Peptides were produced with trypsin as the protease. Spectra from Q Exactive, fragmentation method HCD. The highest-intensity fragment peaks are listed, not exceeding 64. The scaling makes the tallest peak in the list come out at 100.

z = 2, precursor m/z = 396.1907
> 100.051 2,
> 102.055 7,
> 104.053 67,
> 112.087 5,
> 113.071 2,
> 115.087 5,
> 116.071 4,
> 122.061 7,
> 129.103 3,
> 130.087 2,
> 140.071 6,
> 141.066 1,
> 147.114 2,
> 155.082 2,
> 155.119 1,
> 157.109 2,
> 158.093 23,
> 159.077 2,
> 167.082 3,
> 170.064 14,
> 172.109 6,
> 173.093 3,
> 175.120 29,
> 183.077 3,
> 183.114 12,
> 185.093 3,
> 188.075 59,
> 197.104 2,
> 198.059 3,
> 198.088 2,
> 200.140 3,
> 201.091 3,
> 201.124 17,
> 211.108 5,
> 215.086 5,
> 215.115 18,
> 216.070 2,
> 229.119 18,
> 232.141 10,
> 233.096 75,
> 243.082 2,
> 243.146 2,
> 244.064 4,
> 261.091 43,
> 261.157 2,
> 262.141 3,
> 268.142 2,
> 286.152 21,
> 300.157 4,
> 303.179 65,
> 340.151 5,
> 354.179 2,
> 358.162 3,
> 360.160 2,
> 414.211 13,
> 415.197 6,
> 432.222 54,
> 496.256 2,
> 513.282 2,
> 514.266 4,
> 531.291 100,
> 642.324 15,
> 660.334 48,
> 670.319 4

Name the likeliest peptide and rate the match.
MEVEAGR, probability 99%

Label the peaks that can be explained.
175.120 → y1
232.141 → y2
303.179 → y3
432.222 → y4
531.291 → y5
660.334 → y6
261.091 → b2
360.160 → b3
157.109 → y1-H2O
158.093 → y1-NH3
215.115 → y2-NH3
286.152 → y3-NH3
414.211 → y4-H2O
415.197 → y4-NH3
513.282 → y5-H2O
514.266 → y5-NH3
642.324 → y6-H2O
243.082 → b2-H2O
233.096 → a2
201.124 → int EV-CO
211.108 → int EV-H2O
229.119 → int EV
300.157 → int VEA
340.151 → int EVE-H2O
358.162 → int EVE
102.055 → imm E
104.053 → imm M
112.087 → imm R-NH3

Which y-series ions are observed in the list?
y1, y2, y3, y4, y5 and y6.

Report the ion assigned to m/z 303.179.
m/z 303.179 is y3: the last 3 residues (AGR), charge 1+.

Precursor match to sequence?
The mass error is +3.2 ppm, as the calculated m/z is 396.1894.